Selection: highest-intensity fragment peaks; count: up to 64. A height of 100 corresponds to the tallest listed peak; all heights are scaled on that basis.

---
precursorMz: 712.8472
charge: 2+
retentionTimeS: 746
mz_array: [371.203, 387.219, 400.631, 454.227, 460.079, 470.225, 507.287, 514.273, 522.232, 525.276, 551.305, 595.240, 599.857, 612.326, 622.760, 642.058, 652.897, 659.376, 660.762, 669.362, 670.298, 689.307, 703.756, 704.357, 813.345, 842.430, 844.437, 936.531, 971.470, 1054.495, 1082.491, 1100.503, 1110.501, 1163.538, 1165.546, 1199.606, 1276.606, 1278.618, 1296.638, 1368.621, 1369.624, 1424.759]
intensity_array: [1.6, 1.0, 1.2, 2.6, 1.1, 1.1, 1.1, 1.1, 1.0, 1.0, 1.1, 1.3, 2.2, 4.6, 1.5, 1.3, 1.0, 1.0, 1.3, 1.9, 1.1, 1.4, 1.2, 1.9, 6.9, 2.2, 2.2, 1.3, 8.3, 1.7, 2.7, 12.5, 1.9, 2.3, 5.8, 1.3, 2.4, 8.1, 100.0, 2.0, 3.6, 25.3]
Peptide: GAPVEEETPAEAPK
Probability: 0.85
Modifications: none
Formula: C61H97N15O24
Calculated monoisotopic mass: 1423.6831 Da
Backbone bonds with an ion: 6 of 13
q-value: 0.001
Measured neutral mass: 1423.680 Da
Termini: one end was not made by the enzyme
Order not shown by the fragments: G1-A2, P3-V4, E7-T8, P9-E11, A12-K14
Interpreted peaks:
mz,ion
454.227,b5
612.326,y6
842.430,y8
971.470,y9
1082.491,y10-H2O
1100.503,y10
1110.501,b11
1163.538,b12-H2O
1278.618,y12-H2O
1296.638,y12

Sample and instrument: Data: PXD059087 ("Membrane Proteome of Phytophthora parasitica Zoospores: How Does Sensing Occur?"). Sampled organism(s): Phytophthora nicotianae. Proteolysis was carried out with trypsin. Instrument used: timsTOF Pro.